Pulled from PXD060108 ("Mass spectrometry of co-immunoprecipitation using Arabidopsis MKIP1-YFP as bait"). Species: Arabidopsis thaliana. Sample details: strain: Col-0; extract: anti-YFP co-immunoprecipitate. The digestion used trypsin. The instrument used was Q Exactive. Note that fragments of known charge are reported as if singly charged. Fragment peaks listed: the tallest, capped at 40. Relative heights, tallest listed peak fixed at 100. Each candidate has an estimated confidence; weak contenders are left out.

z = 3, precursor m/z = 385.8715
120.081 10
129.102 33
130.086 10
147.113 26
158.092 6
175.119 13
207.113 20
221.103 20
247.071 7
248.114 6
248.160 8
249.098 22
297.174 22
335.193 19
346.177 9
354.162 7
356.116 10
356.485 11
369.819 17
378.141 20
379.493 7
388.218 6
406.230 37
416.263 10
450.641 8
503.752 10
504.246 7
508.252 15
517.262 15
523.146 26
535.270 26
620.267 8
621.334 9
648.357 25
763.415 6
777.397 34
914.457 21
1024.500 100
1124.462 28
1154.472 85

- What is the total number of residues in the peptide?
  It has 10 residues.

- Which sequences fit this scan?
  IQHELEASTK - 0.99

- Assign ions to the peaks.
  y1-H2O = 129.102 | y1-NH3 = 130.086 | y1 = 147.113 | y2 = 248.160 | y3 = 335.193 | y4-H2O = 388.218 | y4 = 406.230 | b4 = 508.252 | y5-H2O = 517.262 | y5 = 535.270 | b5 = 621.334 | y6 = 648.357 | y7 = 777.397 | y8 = 914.457 | y9-H2O = 1024.500

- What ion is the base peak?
  m/z 1024.500 is due to y9-H2O, that is, the last 9 residues (QHELEASTK), charge 1+ after loss of water.